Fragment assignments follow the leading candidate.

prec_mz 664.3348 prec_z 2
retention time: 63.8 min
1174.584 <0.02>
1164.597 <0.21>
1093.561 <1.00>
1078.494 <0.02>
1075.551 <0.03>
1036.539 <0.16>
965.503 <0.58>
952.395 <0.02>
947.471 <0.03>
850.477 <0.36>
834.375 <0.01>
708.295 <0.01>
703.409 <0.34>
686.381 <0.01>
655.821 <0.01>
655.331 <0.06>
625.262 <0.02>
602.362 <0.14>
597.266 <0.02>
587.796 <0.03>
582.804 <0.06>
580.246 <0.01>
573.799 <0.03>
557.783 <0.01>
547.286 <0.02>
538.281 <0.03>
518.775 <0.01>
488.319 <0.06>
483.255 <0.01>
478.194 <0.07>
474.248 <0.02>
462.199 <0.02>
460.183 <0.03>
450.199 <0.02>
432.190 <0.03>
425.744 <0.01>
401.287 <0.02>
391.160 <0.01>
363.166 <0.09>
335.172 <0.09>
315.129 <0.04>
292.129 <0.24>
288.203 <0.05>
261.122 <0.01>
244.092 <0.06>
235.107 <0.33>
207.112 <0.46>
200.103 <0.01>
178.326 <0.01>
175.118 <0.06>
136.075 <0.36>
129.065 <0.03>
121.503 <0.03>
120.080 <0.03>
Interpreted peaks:
- 175.12: y1 +R
- 288.20: y2 +L
- 401.29: y3 +L
- 488.32: y4 +S
- 602.36: y5 +N
- 703.41: y6 +T
- 850.48: y7 +F
- 425.74: y7(2+)
- 965.50: y8 +D
- 483.26: y8(2+)
- 1036.54: y9 +A
- 518.78: y9(2+)
- 1093.56: y10 +G
- 547.29: y10(2+)
- 1164.60: y11 +A
- 582.80: y11(2+)
- 235.11: b2 +YA
- 292.13: b3 +G
- 363.17: b4 +A
- 478.19: b5 +D
- 625.26: b6 +F
- 686.38: y6-NH3
- 474.25: y8-H2O(2+)
- 1075.55: y10-H2O
- 538.28: y10-H2O(2+)
- 573.80: y11-H2O(2+)
- 460.18: b5-H2O
- 708.30: b7-H2O
- 207.11: a2
- 335.17: a4
- 450.20: a5
- 597.27: a6
- 655.33: precursor-H2O(2+)
- 655.82: precursor-NH3(2+)
- 129.07: AG internal
- 200.10: AGA internal
- 244.09: GAD internal
- 315.13: AGAD internal
- 391.16: GADF internal
- 120.08: Imm-F
- 136.08: Imm-Y
Putative peptide: YAGADFTNSLLR [99%]
Chemical formula: C59H90N16O19 | Monoisotopic mass: 1326.6568 Da | Mass error: -1.3 ppm | Share of listed intensity explained: 95% | Cleavages seen: 11 of 11 | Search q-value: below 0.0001 | Peptide ends: one end was not made by the enzyme

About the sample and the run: The study covers Yarrowia lipolytica and Rhodotorula toruloides. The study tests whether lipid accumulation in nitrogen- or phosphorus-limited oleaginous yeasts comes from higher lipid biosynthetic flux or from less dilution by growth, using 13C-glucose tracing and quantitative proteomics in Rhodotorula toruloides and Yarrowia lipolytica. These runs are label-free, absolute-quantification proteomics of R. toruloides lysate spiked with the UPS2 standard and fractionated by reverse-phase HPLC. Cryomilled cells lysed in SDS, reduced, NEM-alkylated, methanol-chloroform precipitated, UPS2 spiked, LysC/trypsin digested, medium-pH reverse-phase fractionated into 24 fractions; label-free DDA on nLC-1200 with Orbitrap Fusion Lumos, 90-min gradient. Experimental condition: strain: IFO0880; material: cells; method: label-free data-dependent acquisition, Orbitrap Fusion Lumos. Protein cleavage by trypsin. Fragmentation = HCD.